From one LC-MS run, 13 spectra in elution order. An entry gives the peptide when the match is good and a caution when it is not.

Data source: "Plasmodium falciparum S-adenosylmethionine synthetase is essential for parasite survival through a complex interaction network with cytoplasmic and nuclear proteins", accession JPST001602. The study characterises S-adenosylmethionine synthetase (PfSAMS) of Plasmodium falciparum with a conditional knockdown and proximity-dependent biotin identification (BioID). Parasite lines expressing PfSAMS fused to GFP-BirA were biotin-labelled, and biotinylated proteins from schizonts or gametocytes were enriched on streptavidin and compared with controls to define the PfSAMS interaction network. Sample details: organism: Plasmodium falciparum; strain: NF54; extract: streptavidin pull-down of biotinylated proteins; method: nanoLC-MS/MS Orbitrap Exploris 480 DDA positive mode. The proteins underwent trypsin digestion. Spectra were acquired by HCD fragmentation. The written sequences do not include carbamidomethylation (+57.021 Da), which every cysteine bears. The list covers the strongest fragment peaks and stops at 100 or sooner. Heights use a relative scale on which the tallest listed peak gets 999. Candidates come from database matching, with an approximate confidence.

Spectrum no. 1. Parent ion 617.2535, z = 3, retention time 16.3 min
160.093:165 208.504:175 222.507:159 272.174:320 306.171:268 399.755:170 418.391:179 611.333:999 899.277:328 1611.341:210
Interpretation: YDCHYCPNEPNQPR 0.60
Peaks accounted for:
272.174 → y(2)
611.333 → y(5)
306.171 → y(5) 2+
899.277 → b(6)

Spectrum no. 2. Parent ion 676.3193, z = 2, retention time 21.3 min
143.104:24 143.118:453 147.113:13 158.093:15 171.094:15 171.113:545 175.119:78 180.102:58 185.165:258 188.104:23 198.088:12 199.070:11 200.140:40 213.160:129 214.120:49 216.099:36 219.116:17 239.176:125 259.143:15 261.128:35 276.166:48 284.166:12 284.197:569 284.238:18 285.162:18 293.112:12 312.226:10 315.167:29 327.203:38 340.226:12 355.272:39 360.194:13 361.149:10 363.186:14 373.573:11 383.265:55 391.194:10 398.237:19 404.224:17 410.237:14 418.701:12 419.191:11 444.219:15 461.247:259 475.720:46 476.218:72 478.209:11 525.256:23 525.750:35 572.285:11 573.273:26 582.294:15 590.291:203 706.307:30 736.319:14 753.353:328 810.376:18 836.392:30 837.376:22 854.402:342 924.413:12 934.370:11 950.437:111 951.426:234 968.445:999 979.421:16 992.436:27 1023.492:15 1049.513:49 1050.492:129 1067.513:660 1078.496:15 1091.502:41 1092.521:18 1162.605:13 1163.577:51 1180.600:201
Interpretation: IM[+15.9949]VANTPMDTDK 0.90
Calculated monoisotopic mass: 1350.6159 Da
Cleavages seen: 6 of 11
Stretches of unproven order: I1-M2, A4-T6, P7-M8, T10-D11
Peaks accounted for:
147.113 → y(1)
363.186 → y(3)
478.209 → y(4)
706.307 → y(6)
992.436 → y(9)
1091.502 → y(10)
261.128 → b(2)
360.194 → b(3)
Probably mixed in: AVIVNTYEGQTR, charge 2, m/z 675.86; its peaks: b(2) 171.113, y(1) 175.119, y(2) 276.166, b(3) 284.197, b(4) 383.265, y(3) 404.224, y(4) 461.247, y(5) 590.291, y(6) 753.353, y(7) 854.402, y(8) 968.445, y(9) 1067.513, y(10) 1180.600

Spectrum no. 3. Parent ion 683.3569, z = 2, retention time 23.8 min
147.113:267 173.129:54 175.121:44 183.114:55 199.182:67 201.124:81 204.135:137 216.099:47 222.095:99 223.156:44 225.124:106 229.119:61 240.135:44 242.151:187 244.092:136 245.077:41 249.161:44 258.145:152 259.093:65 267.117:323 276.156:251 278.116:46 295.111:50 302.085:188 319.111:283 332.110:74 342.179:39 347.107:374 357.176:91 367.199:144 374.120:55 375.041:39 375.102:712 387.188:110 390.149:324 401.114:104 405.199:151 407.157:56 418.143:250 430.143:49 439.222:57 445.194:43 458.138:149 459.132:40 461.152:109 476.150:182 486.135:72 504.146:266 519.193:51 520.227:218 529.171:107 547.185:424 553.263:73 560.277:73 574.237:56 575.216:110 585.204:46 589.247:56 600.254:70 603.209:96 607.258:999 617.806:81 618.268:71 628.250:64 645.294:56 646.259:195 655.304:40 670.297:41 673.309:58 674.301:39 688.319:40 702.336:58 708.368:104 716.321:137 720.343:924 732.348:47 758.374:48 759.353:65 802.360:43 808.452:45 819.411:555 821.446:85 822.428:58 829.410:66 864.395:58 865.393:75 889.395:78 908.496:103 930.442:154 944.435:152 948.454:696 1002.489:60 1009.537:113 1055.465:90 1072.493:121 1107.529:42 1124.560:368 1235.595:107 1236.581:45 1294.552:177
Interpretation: IQDTSLNNIYGK 0.90
Calculated monoisotopic mass: 1364.6936 Da
Cleavages seen: 8 of 11
Stretches of unproven order: I1-Q2, N7-I9
Peaks accounted for:
147.113 → y(1)
204.135 → y(2)
367.199 → y(3)
708.368 → y(6)
821.446 → y(7)
908.496 → y(8)
1009.537 → y(9)
1124.560 → y(10)
242.151 → b(2)
357.176 → b(3)
1107.529 → y(10)-NH3
1235.595 → y(11)-NH3
617.806 → y(11)-H2O 2+
225.124 → b(2)-NH3

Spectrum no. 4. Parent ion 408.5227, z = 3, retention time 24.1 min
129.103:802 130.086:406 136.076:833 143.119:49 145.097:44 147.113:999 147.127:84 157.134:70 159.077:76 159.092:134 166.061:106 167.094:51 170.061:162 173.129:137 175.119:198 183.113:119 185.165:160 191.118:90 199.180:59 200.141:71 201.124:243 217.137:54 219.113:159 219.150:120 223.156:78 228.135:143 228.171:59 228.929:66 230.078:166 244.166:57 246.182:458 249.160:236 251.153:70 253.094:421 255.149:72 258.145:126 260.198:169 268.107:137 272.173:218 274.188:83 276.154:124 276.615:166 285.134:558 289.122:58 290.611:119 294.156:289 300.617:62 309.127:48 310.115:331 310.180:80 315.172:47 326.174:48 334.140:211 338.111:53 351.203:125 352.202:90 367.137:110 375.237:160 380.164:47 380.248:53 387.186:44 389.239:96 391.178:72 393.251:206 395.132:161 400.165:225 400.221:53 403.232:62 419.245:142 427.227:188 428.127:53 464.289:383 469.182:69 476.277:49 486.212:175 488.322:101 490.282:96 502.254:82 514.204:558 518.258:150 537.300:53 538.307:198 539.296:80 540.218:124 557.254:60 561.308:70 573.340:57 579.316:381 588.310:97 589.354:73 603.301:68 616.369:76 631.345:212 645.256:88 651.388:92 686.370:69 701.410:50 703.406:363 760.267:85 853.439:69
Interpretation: FHDNMDAFVK 0.99
Calculated monoisotopic mass: 1222.5441 Da
Cleavages seen: 8 of 9
Stretches of unproven order: F1-H2
Peaks accounted for:
147.113 → y(1)
246.182 → y(2)
393.251 → y(3)
464.289 → y(4)
579.316 → y(5)
285.134 → b(2)
400.165 → b(3)
514.204 → b(4)
645.256 → b(5)
760.267 → b(6)
129.103 → y(1)-H2O
130.086 → y(1)-NH3
228.171 → y(2)-H2O
561.308 → y(5)-H2O
486.212 → a(4)
334.140 → internal DAF
367.137 → internal HDN

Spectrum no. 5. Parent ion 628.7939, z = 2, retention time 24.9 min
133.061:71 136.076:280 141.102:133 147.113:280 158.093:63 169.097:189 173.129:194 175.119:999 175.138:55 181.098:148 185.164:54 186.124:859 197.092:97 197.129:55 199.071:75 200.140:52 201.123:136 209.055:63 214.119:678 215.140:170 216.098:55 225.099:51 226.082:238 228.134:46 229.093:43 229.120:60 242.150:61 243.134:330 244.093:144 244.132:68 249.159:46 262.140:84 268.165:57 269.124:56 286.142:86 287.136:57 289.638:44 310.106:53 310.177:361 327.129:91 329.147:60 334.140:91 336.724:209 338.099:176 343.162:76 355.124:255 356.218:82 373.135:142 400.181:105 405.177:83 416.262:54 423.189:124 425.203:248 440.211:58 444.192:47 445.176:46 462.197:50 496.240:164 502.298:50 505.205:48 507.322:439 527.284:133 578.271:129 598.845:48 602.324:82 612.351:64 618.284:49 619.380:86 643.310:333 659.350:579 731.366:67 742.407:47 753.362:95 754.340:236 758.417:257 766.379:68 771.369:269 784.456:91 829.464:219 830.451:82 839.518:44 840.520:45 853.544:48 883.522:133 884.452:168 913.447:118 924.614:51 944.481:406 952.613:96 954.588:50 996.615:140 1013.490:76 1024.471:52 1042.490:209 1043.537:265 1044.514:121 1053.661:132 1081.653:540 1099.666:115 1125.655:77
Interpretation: ENEIQFADYK 0.99
Calculated monoisotopic mass: 1255.5721 Da
Cleavages seen: 8 of 9
Stretches of unproven order: E1-N2
Peaks accounted for:
147.113 → y(1)
310.177 → y(2)
425.203 → y(3)
496.240 → y(4)
643.310 → y(5)
771.369 → y(6)
884.452 → y(7)
1013.490 → y(8)
244.093 → b(2)
373.135 → b(3)
753.362 → y(6)-H2O
754.340 → y(6)-NH3
226.082 → b(2)-H2O
355.124 → b(3)-H2O
216.098 → a(2)
334.140 → internal FAD
462.197 → internal QFAD
136.076 → immonium Y
Probably mixed in: VNVDAVGGEALGR, charge 2, m/z 628.84; its peaks: y(1) 175.119, b(2) 214.119, y(4) 416.262, y(6) 602.324, y(7) 659.350, y(8) 758.417, y(10) 944.481

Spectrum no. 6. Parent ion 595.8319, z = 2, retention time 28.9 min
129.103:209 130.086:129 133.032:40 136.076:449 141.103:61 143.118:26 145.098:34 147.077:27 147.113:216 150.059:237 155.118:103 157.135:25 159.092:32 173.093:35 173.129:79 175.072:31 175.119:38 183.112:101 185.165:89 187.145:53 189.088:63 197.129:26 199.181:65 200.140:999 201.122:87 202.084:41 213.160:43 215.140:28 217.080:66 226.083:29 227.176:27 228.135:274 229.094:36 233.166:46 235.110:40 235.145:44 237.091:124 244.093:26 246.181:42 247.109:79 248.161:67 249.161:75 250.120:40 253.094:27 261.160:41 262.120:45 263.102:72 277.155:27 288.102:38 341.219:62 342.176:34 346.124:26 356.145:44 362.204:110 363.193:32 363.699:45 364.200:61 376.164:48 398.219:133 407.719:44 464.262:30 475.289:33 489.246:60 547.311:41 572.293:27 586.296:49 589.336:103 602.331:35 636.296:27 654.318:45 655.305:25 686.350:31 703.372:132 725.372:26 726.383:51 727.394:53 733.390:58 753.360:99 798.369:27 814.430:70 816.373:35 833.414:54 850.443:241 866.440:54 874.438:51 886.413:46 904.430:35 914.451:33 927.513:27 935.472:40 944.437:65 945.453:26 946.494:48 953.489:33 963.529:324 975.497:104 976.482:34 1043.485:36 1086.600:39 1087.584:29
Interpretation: NILFNNINTK 0.99
Calculated monoisotopic mass: 1189.6455 Da
Cleavages seen: 8 of 9
Stretches of unproven order: N1-I2
Peaks accounted for:
147.113 → y(1)
248.161 → y(2)
362.204 → y(3)
475.289 → y(4)
589.336 → y(5)
703.372 → y(6)
850.443 → y(7)
963.529 → y(8)
228.135 → b(2)
341.219 → b(3)
602.331 → b(5)
129.103 → y(1)-H2O
130.086 → y(1)-NH3
686.350 → y(6)-NH3
833.414 → y(7)-NH3
946.494 → y(8)-NH3
200.140 → a(2)
342.176 → internal NNI
376.164 → internal FNN
489.246 → internal LFNN

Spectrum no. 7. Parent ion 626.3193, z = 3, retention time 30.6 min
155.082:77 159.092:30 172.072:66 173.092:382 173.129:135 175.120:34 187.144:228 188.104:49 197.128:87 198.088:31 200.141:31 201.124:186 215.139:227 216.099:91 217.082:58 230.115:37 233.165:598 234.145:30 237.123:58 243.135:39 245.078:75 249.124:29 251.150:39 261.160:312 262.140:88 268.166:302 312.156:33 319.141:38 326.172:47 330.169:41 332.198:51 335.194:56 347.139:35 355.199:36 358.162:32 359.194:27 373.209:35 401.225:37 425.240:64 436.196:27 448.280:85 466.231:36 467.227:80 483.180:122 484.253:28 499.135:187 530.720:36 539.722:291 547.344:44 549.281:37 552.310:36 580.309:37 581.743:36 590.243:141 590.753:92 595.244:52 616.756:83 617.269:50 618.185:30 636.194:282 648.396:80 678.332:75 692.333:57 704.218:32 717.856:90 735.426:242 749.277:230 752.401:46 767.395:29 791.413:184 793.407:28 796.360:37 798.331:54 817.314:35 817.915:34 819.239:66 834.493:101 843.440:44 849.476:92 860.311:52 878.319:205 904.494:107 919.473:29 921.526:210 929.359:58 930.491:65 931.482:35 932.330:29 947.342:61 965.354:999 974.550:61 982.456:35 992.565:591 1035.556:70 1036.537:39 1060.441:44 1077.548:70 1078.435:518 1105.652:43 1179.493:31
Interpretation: EITVDELFSSNRPNQK 0.90
Calculated monoisotopic mass: 1875.9327 Da
Cleavages seen: 5 of 15
Stretches of unproven order: E1-I2, D5-L7, F8-S9, S10-K16
Peaks accounted for:
843.440 → y(7)
1077.548 → y(9)
717.856 → y(12) 2+
767.395 → y(13) 2+
817.915 → y(14) 2+
243.135 → b(2)
326.172 → b(3)-H2O
425.240 → b(4)-H2O
215.139 → a(2)
Probably mixed in: FLASVSTVLTSK, charge 2, m/z 626.86; its peaks: y(2) 234.145, b(2) 261.160, b(3) 332.198, y(3) 335.194, y(4) 448.280, y(5) 547.344, y(6) 648.396, y(7) 735.426, y(8) 834.493, y(9) 921.526, y(10) 992.565, y(11) 1105.652

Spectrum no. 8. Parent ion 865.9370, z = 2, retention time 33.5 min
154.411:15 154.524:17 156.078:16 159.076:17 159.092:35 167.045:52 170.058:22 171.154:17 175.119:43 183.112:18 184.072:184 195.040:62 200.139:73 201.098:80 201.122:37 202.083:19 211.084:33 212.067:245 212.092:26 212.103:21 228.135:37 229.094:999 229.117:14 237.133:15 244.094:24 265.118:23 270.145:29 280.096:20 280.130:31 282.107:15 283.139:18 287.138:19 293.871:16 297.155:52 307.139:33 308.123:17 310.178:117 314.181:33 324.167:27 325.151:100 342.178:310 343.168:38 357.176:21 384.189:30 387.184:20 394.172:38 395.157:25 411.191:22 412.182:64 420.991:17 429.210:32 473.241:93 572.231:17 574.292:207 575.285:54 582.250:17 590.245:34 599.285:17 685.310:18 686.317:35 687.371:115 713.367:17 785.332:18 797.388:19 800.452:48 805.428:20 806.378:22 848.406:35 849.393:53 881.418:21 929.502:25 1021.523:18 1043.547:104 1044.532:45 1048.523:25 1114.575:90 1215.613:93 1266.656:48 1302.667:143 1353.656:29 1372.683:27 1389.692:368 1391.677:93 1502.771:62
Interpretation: NNISSTANELLTYYK 0.99
Calculated monoisotopic mass: 1729.8523 Da
Cleavages seen: 12 of 14
Stretches of unproven order: Y14-K15
Peaks accounted for:
310.178 → y(2)
473.241 → y(3)
574.292 → y(4)
687.371 → y(5)
800.452 → y(6)
929.502 → y(7)
1043.547 → y(8)
1114.575 → y(9)
1215.613 → y(10)
1302.667 → y(11)
1389.692 → y(12)
1502.771 → y(13)
229.094 → b(2)
342.178 → b(3)
429.210 → b(4)
1372.683 → y(12)-NH3
211.084 → b(2)-H2O
212.067 → b(2)-NH3
324.167 → b(3)-H2O
325.151 → b(3)-NH3
411.191 → b(4)-H2O
412.182 → b(4)-NH3
599.285 → b(6)-H2O
785.332 → b(8)-NH3
201.098 → a(2)
314.181 → a(3)
183.112 → internal IS-H2O
200.139 → internal NI-CO
201.122 → internal IS
228.135 → internal NI
244.094 → internal NE
265.118 → internal TY
287.138 → internal TAN
357.176 → internal NEL

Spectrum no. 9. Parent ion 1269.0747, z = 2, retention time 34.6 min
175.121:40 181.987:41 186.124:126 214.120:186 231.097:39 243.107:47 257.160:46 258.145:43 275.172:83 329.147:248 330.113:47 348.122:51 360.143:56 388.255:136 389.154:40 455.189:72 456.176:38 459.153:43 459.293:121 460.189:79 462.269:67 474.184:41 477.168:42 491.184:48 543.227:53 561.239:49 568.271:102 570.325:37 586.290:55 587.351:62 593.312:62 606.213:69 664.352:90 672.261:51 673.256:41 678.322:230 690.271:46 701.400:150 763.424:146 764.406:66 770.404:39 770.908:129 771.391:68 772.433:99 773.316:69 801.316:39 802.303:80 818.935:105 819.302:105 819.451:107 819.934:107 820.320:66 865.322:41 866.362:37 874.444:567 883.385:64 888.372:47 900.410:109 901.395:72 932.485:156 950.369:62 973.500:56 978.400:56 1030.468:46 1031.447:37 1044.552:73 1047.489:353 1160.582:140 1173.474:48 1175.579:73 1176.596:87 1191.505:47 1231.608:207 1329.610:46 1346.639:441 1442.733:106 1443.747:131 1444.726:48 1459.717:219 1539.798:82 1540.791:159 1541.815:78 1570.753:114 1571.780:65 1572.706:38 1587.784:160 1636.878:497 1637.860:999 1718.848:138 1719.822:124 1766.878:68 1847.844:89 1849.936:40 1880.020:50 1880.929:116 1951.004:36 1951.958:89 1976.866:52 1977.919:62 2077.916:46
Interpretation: NVDMTEEMQIDAIDCANQALQK 0.99
Calculated monoisotopic mass: 2536.1244 Da
Cleavages seen: 18 of 21
Stretches of unproven order: N1-V2, D14-C15, Q21-K22
Peaks accounted for:
275.172 → y(2)
388.255 → y(3)
459.293 → y(4)
587.351 → y(5)
701.400 → y(6)
772.433 → y(7)
1047.489 → y(9)
1160.582 → y(10)
1231.608 → y(11)
1346.639 → y(12)
1459.717 → y(13)
1587.784 → y(14)
1718.848 → y(15)
1847.844 → y(16)
1976.866 → y(17)
2077.916 → y(18)
214.120 → b(2)
329.147 → b(3)
460.189 → b(4)
561.239 → b(5)
690.271 → b(6)
950.369 → b(8)
1191.505 → b(10)
257.160 → y(2)-H2O
258.145 → y(2)-NH3
570.325 → y(5)-NH3
1030.468 → y(9)-NH3
1329.610 → y(12)-NH3
1570.753 → y(14)-NH3
543.227 → b(5)-H2O
672.261 → b(6)-H2O
673.256 → b(6)-NH3
801.316 → b(7)-H2O
802.303 → b(7)-NH3
1173.474 → b(10)-H2O
186.124 → a(2)
330.113 → internal DMT-H2O
348.122 → internal DMT
360.143 → internal TEE
477.168 → internal DMTE
491.184 → internal MTEE

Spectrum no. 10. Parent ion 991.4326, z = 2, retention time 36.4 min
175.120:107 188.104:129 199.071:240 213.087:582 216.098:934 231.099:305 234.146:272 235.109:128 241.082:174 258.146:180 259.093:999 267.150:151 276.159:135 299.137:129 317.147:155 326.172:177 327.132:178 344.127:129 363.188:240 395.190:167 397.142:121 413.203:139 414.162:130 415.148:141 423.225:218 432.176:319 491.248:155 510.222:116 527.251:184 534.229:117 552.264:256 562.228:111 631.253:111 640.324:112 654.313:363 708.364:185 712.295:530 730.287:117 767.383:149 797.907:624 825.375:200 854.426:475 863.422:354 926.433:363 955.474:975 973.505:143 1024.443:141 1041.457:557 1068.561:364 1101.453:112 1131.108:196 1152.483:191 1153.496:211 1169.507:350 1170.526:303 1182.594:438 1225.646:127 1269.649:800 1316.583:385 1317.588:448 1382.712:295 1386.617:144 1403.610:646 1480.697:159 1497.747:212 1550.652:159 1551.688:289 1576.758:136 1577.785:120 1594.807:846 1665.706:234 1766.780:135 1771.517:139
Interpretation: TNTDFSFQDTLCEFEK 0.99
Calculated monoisotopic mass: 1980.8411 Da
Cleavages seen: 13 of 15
Stretches of unproven order: T1-N2, E15-K16
Peaks accounted for:
276.159 → y(2)
423.225 → y(3)
552.264 → y(4)
712.295 → y(5)
825.375 → y(6)
926.433 → y(7)
1041.457 → y(8)
1169.507 → y(9)
1316.583 → y(10)
1403.610 → y(11)
1665.706 → y(13)
1766.780 → y(14)
216.098 → b(2)
317.147 → b(3)
432.176 → b(4)
258.146 → y(2)-H2O
1024.443 → y(8)-NH3
1152.483 → y(9)-NH3
199.071 → b(2)-NH3
299.137 → b(3)-H2O
414.162 → b(4)-H2O
415.148 → b(4)-NH3
188.104 → a(2)
1153.496 → y(9)-NH3 iso1
1317.588 → y(10) iso1

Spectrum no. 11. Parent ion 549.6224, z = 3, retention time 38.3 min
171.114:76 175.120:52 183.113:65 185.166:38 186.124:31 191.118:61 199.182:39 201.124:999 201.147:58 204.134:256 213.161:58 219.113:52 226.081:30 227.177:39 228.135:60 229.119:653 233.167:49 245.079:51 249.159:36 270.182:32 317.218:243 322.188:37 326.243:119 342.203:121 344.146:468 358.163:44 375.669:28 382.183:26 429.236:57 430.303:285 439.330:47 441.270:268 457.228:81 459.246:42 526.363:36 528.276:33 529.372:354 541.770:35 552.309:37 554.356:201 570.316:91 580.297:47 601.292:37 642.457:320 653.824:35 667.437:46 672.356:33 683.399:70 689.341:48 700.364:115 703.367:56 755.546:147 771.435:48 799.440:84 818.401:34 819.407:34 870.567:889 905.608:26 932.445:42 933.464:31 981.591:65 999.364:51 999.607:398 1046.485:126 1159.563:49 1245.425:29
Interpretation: IGVAFLNNDMLHFR 0.90
Calculated monoisotopic mass: 1645.8399 Da
Cleavages seen: 11 of 13
Stretches of unproven order: I1-G2, M10-L11
Peaks accounted for:
175.120 → y(1)
322.188 → y(2)
459.246 → y(3)
703.367 → y(5)
818.401 → y(6)
932.445 → y(7)
1046.485 → y(8)
1159.563 → y(9)
653.824 → y(10) 2+
689.341 → y(11) 2+
171.114 → b(2)
270.182 → b(3)
819.407 → y(6) iso1
Probably mixed in: VEDLIVLLGK, charge 2, m/z 549.84; its peaks: y(2) 204.134, b(2) 229.119, y(3) 317.218, b(3) 344.146, y(4) 430.303, b(4) 457.228, y(5) 529.372, b(5) 570.316, y(6) 642.457, y(7) 755.546, y(8) 870.567, y(9) 999.607

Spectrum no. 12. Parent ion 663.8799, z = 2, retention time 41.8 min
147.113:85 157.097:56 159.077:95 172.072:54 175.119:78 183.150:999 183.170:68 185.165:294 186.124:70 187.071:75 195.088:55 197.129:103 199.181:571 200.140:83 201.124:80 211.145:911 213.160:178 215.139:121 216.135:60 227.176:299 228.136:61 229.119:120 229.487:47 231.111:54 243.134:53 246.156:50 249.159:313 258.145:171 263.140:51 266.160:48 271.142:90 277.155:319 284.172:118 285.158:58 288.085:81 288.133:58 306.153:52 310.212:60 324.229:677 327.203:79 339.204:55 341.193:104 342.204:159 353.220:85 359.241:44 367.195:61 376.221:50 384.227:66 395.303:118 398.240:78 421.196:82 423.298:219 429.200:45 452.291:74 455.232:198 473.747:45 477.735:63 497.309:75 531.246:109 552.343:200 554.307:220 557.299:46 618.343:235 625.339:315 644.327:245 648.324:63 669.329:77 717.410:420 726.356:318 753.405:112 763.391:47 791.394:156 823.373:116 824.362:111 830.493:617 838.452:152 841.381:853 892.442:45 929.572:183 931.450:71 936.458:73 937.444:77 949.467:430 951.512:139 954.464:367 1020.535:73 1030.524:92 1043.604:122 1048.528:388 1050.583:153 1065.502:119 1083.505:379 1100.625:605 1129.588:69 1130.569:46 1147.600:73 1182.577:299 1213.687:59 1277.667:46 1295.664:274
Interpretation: IYVINVPSFFK 0.90
Calculated monoisotopic mass: 1325.7384 Da
Cleavages seen: 5 of 10
Stretches of unproven order: I1-Y2, N5-V6, P7-F10
Peaks accounted for:
147.113 → y(1)
625.339 → y(5)
838.452 → y(7)
951.512 → y(8)
1050.583 → y(9)
277.155 → b(2)
376.221 → b(3)
249.159 → a(2)
Probably mixed in: SKGEELFTGVVPILVELDGDVNGHK, charge 4, m/z 663.86; its peaks: b(2) 216.135, y(2) 284.172, y(3) 341.193, b(5) 531.246, y(5) 554.307, b(6) 644.327, y(6) 669.329, y(7) 726.356, b(7) 791.394, y(8) 841.381, b(8) 892.442, b(9) 949.467, y(9) 954.464, b(10) 1048.528, y(10) 1083.505, b(11) 1147.600, y(11) 1182.577, y(12) 1295.664

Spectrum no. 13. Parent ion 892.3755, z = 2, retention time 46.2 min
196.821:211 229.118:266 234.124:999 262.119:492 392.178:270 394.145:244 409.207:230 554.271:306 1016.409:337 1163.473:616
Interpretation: NFMDLFMDTDMFEK 0.90
Calculated monoisotopic mass: 1782.7303 Da
Cleavages seen: 4 of 13
Stretches of unproven order: N1-F2, M3-L5, M7-D10, M11-K14
Peaks accounted for:
554.271 → y(4)
1016.409 → y(8)
1163.473 → y(9)
262.119 → b(2)
234.124 → a(2)
229.118 → internal DL
394.145 → internal FMD